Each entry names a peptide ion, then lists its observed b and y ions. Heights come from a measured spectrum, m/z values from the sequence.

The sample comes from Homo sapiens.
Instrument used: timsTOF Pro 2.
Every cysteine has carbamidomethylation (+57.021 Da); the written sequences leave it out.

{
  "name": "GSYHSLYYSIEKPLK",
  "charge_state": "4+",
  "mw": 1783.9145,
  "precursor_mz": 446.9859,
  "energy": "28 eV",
  "peak_list": {"260.197": [63, "y2"], "357.250": [36, "y3"], "364.239": [34, "y6 2+"], "407.755": [45, "y7 2+"], "445.183": [47, "b4"], "485.345": [50, "y4"], "489.287": [63, "y8 2+"], "532.215": [30, "b5"], "614.387": [100, "y5"], "645.299": [25, "b6"], "727.471": [90, "y6"], "763.370": [19, "b13 2+"], "808.362": [30, "b7"], "814.503": [42, "y7"]}
}

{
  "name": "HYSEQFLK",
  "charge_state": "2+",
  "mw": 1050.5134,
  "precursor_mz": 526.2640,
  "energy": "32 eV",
  "peak_list": {"301.130": [77, "b2"], "517.204": [100, "b4"], "645.263": [36, "b5"], "751.398": [54, "y6"], "792.331": [57, "b6"], "914.462": [63, "y7"]}
}

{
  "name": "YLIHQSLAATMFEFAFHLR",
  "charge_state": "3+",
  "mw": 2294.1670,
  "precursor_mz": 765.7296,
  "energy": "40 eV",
  "peak_list": {"277.155": [22, "b2"], "288.203": [36, "y2"], "395.722": [58, "y6 2+"], "425.262": [38, "y3"], "460.243": [30, "y7 2+"], "463.758": [14, "b8 2+"], "499.277": [24, "b9 2+"], "527.298": [15, "b4"], "533.777": [50, "y8 2+"], "549.801": [39, "b10 2+"], "572.330": [71, "y4"], "599.297": [15, "y9 2+"], "615.321": [23, "b11 2+"], "643.367": [19, "y5"], "649.821": [26, "y10 2+"], "655.356": [28, "b5"], "685.340": [28, "y11 2+"], "688.855": [28, "b12 2+"], "720.858": [18, "y12 2+"], "742.388": [41, "b6"], "753.377": [27, "b13 2+"], "777.400": [17, "y13 2+"], "790.436": [100, "y6"], "826.911": [27, "b14 2+"], "855.472": [31, "b7"], "862.429": [6, "b15 2+"], "884.946": [27, "y15 2+"], "919.478": [98, "y7"], "926.509": [78, "b8"], "935.963": [21, "b16 2+"], "953.475": [25, "y16 2+"], "997.547": [83, "b9"], "1010.017": [18, "y17 2+"], "1066.547": [38, "y8"], "1066.559": [35, "y18 2+"], "1098.594": [20, "b10"], "1197.587": [32, "y9"], "1229.635": [7, "b11"], "1298.635": [9, "y10"], "1369.672": [12, "y11"], "1376.703": [15, "b12"], "1505.746": [19, "b13"]}
}

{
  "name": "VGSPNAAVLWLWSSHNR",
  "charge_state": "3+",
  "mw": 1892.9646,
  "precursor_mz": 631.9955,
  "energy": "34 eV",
  "peak_list": {"244.129": [48, "b3"], "289.162": [45, "y2"], "393.686": [61, "y6 2+"], "426.221": [35, "y3"], "450.228": [70, "y7 2+"], "455.225": [28, "b5"], "513.253": [30, "y4"], "526.262": [44, "b6"], "543.267": [57, "y8 2+"], "597.299": [54, "b7"], "599.809": [59, "y9 2+"], "600.285": [84, "y5"], "649.344": [42, "y10 2+"], "684.862": [60, "y11 2+"], "696.367": [42, "b8"], "720.381": [61, "y12 2+"], "777.402": [59, "y13 2+"], "786.364": [100, "y6"], "803.412": [39, "b15 2+"], "809.452": [76, "b9"], "825.929": [75, "y14 2+"], "869.445": [50, "y15 2+"], "897.955": [64, "y16 2+"], "899.448": [64, "y7"], "995.531": [47, "b10"], "1085.528": [54, "y8"], "1108.615": [24, "b11"], "1198.612": [46, "y9"], "1297.680": [12, "y10"], "1368.717": [21, "y11"], "1439.754": [24, "y12"]}
}

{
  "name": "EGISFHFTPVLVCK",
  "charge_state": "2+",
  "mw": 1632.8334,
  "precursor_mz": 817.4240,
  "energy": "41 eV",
  "peak_list": {"307.143": [55, "y2"], "387.187": [28, "b4"], "406.212": [63, "y3"], "519.296": [94, "y4"], "534.256": [55, "b5"], "618.364": [36, "y5"], "671.315": [45, "b6"], "715.417": [100, "y6"], "816.465": [93, "y7"], "818.383": [23, "b7"], "919.431": [51, "b8"], "963.533": [47, "y8"], "1100.592": [58, "y9"], "1115.552": [40, "b10"], "1228.636": [47, "b11"], "1327.704": [16, "b12"], "1487.735": [38, "b13"]}
}

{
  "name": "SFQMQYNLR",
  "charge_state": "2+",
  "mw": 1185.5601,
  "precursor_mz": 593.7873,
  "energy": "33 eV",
  "peak_list": {"363.166": [39, "b3"], "402.246": [79, "y3"], "565.309": [72, "y4"], "693.368": [35, "y5"], "785.329": [31, "b6"], "824.408": [100, "y6"], "952.467": [61, "y7"], "1012.456": [24, "b8"]}
}

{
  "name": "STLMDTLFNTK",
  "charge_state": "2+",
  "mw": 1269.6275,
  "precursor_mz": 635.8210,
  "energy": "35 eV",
  "peak_list": {"248.160": [18, "y2"], "302.171": [25, "b3"], "362.203": [52, "y3"], "433.212": [18, "b4"], "509.272": [47, "y4"], "548.238": [10, "b5"], "622.356": [30, "y5"], "649.286": [11, "b6"], "723.404": [100, "y6"], "762.370": [12, "b7"], "838.430": [51, "y7"], "969.471": [76, "y8"], "1023.482": [2, "b9"], "1082.555": [25, "y9"]}
}

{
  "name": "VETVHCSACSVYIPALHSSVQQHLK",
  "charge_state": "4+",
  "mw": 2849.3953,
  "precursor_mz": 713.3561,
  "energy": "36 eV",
  "peak_list": {"330.166": [63, "b3"], "407.182": [100, "b7 2+"], "566.232": [79, "b10 2+"], "566.293": [27, "b5"], "653.373": [27, "y5"], "672.873": [96, "y12 2+"], "726.324": [18, "b6"], "729.415": [58, "y13 2+"], "752.441": [39, "y6"], "753.839": [51, "b13 2+"], "810.946": [53, "y14 2+"], "860.481": [29, "y15 2+"], "884.393": [28, "b8"], "903.997": [54, "y16 2+"], "926.505": [29, "y8"], "1063.564": [24, "y9"], "1131.456": [43, "b10"], "1176.648": [30, "y10"], "1230.524": [29, "b11"], "1344.738": [25, "y12"]}
}

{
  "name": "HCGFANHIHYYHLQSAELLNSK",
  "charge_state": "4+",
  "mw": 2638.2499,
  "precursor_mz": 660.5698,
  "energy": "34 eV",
  "peak_list": {"234.145": [80, "y2"], "298.097": [57, "b2"], "348.188": [51, "y3"], "412.666": [79, "b7 2+"], "461.272": [54, "y4"], "469.208": [39, "b8 2+"], "495.267": [63, "y9 2+"], "537.738": [61, "b9 2+"], "551.809": [31, "y10 2+"], "573.224": [69, "b5"], "574.356": [52, "y5"], "619.270": [82, "b10 2+"], "620.338": [50, "y11 2+"], "687.267": [100, "b6"], "700.801": [51, "b11 2+"], "701.870": [82, "y12 2+"], "703.398": [41, "y6"], "769.331": [58, "b12 2+"], "774.436": [74, "y7"], "824.326": [42, "b7"], "825.873": [66, "b13 2+"], "851.931": [88, "y14 2+"], "861.468": [68, "y8"], "908.473": [65, "y15 2+"], "933.418": [7, "b15 2+"], "937.410": [67, "b8"], "977.003": [51, "y16 2+"], "989.526": [48, "y9"], "1033.458": [32, "b17 2+"], "1034.024": [61, "y17 2+"], "1102.610": [14, "y10"], "1239.669": [27, "y11"], "1400.595": [37, "b11"], "1402.733": [6, "y12"]}
}

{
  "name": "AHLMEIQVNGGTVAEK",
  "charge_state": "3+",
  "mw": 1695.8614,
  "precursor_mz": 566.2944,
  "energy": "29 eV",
  "peak_list": {"322.187": [39, "b3"], "347.193": [59, "y3"], "453.228": [45, "b4"], "461.744": [63, "b8 2+"], "582.270": [54, "b5"], "604.330": [62, "y6"], "661.352": [90, "y7"], "695.354": [73, "b6"], "775.394": [74, "y8"], "823.413": [100, "b7"], "874.463": [61, "y9"], "922.482": [28, "b8"]}
}

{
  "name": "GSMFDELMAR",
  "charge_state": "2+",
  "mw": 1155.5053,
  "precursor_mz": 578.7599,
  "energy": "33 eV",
  "peak_list": {"377.197": [38, "y3"], "423.170": [85, "b4"], "490.281": [78, "y4"], "619.323": [67, "y5"], "734.350": [100, "y6"], "881.419": [17, "y7"], "1012.459": [38, "y8"]}
}

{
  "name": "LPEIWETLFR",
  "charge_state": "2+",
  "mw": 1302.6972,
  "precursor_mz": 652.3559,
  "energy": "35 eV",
  "peak_list": {"536.319": [66, "y4"], "639.350": [35, "b5"], "665.362": [100, "y5"], "851.441": [25, "y6"], "964.525": [57, "y7"], "1093.568": [69, "y8"]}
}

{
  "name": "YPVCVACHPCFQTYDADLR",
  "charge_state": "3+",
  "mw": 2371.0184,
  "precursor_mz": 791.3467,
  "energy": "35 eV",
  "peak_list": {"288.203": [100, "y2"], "474.267": [66, "y4"], "542.739": [94, "b9 2+"], "589.294": [40, "y5"], "622.754": [83, "b10 2+"], "690.328": [41, "b6"], "693.311": [93, "y11 2+"], "752.357": [28, "y6"], "760.318": [75, "b12 2+"], "810.841": [47, "b13 2+"], "841.856": [61, "y13 2+"], "850.359": [64, "b7"], "853.405": [27, "y7"], "949.887": [76, "b15 2+"], "981.464": [32, "y8"], "987.418": [53, "b8"], "1006.924": [85, "y16 2+"], "1042.919": [51, "b17 2+"], "1056.458": [96, "y17 2+"], "1104.985": [68, "y18 2+"], "1128.532": [34, "y9"], "1385.615": [36, "y11"]}
}

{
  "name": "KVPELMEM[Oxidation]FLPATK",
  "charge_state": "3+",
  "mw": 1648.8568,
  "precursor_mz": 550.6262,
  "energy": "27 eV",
  "peak_list": {"412.223": [91, "y7 2+"], "529.334": [34, "y5"], "676.403": [61, "y6"], "698.391": [87, "b6"], "711.854": [54, "y12 2+"], "761.388": [100, "y13 2+"], "823.438": [53, "y7"], "827.433": [73, "b7"], "1121.537": [32, "b9"]}
}